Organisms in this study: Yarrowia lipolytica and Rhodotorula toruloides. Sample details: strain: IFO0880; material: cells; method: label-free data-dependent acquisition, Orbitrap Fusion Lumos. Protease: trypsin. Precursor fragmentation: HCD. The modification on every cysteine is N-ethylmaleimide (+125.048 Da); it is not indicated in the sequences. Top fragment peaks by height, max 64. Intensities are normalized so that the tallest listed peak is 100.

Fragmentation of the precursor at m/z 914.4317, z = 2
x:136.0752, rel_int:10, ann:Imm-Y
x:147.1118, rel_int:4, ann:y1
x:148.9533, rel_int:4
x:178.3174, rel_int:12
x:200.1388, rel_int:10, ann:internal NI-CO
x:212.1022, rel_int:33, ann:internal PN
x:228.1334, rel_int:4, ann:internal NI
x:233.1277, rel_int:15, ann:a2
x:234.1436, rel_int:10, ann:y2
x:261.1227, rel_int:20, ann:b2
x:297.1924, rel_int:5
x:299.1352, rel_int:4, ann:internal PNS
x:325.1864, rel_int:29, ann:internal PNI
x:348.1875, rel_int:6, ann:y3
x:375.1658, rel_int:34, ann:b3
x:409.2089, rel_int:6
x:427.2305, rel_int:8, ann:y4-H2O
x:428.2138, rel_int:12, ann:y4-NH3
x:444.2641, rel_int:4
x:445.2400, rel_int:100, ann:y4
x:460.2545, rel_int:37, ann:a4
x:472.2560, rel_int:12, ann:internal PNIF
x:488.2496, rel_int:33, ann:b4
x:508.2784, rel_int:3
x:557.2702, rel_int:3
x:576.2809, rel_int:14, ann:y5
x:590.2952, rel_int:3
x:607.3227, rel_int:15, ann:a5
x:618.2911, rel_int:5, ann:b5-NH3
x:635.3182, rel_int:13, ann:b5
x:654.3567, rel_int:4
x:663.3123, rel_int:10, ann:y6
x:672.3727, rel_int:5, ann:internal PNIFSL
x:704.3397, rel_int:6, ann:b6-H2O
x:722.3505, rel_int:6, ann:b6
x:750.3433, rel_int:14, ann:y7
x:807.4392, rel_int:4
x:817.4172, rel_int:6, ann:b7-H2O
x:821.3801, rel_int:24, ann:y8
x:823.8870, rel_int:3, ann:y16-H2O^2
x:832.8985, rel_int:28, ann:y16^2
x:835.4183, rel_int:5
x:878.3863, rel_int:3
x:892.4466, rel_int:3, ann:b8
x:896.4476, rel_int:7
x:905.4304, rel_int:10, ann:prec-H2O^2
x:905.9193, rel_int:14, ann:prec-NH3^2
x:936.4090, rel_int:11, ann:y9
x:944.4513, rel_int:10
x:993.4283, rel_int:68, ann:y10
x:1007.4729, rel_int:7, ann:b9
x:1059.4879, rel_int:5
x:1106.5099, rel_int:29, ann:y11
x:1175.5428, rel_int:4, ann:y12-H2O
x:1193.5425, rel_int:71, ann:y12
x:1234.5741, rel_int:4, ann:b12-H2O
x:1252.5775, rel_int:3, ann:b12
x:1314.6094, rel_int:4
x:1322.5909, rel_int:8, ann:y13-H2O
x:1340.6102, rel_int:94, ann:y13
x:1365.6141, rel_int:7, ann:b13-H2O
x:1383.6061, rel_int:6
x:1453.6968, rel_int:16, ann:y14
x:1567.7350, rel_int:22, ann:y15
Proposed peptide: YPNIFSLGDASSMPNSK
Certainty: 0.99
Mods: none
Elemental formula: C80H122N20O27S
Error: -1.1 ppm
Neutral mass: 1826.849 Da
Residues the ladder does not order: none